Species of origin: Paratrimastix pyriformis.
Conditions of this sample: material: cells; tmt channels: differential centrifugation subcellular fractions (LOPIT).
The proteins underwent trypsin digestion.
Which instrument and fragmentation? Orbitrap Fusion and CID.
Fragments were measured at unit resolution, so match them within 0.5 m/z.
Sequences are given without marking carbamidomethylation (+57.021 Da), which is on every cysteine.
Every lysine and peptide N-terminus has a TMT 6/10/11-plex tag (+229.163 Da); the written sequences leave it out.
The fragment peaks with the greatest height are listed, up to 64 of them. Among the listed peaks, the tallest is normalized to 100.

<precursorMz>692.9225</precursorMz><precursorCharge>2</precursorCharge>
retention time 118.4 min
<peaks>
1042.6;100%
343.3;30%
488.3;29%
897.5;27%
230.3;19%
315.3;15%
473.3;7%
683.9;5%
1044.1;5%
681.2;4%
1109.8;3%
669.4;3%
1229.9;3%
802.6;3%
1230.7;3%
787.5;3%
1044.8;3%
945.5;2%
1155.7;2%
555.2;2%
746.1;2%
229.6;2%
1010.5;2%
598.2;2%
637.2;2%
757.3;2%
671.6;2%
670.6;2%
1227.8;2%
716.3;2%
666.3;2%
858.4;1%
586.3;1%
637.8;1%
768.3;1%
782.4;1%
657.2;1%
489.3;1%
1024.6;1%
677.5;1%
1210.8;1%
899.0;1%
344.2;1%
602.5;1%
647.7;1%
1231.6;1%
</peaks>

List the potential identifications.
IPSAALDLVTR - confident, 99%

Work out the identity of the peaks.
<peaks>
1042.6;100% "y10+"
343.3;30% "b1+"
488.3;29% "y4+"
897.5;27% "b7+"
230.3;19% "?"
315.3;15% "a1+"
473.3;7% "y9++"
683.9;5% "precursor-H2O++"
1044.1;5% "?"
681.2;4% "?"
1109.8;3% "b9+"
669.4;3% "b5+"
1229.9;3% "?"
802.6;3% "?"
1230.7;3% "?"
787.5;3% "y7+"
1044.8;3% "?"
945.5;2% "y9+"
1155.7;2% "?"
555.2;2% "?"
746.1;2% "?"
229.6;2% "?"
1010.5;2% "b8+"
598.2;2% "b4+"
637.2;2% "?"
757.3;2% "?"
671.6;2% "?"
670.6;2% "?"
1227.8;2% "?"
716.3;2% "?"
666.3;2% "?"
858.4;1% "?"
586.3;1% "?"
637.8;1% "?"
768.3;1% "?"
782.4;1% "?"
657.2;1% "?"
489.3;1% "y4+ iso1"
1024.6;1% "?"
677.5;1% "?"
1210.8;1% "b10+"
899.0;1% "?"
344.2;1% "?"
602.5;1% "?"
647.7;1% "?"
1231.6;1% "?"
</peaks>

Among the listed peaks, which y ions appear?
y4, y7, y9 and y10.

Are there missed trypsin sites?
No missed cleavages.

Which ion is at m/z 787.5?
The peak at m/z 787.5 is assigned to y7+, which represents the last 7 residues (ALDLVTR), charge 1+.